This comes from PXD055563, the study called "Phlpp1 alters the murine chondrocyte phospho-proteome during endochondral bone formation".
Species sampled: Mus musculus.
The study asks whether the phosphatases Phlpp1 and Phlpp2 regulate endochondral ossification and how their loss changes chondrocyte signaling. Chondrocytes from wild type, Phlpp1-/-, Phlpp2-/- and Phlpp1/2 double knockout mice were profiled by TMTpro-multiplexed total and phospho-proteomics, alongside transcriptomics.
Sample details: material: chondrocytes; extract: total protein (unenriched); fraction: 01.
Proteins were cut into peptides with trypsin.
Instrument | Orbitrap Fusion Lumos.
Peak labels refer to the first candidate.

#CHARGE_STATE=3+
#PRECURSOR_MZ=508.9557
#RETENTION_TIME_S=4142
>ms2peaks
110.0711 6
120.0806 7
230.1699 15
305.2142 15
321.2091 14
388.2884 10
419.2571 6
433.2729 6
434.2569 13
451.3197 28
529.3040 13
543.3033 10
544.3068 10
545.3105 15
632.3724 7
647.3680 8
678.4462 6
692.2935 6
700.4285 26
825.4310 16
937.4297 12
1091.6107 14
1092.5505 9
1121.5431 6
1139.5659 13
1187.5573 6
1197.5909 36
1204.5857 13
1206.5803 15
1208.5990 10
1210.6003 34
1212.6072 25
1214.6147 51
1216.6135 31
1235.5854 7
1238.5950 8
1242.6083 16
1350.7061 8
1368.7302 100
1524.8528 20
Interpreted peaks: 451.3197 is y1; 1524.8528 is p; 305.2142 is whole tag; 1091.6107 is y7; 434.2569 is b1; 678.4462 is y4
Shortlist:
* [TMTpro]-ELYDAGVK[TMTpro] and a sodium ion in place of a proton (+21.982 Da), position not fixed by the fragments, toss-up, 40%
Neutral mass: 1523.845 Da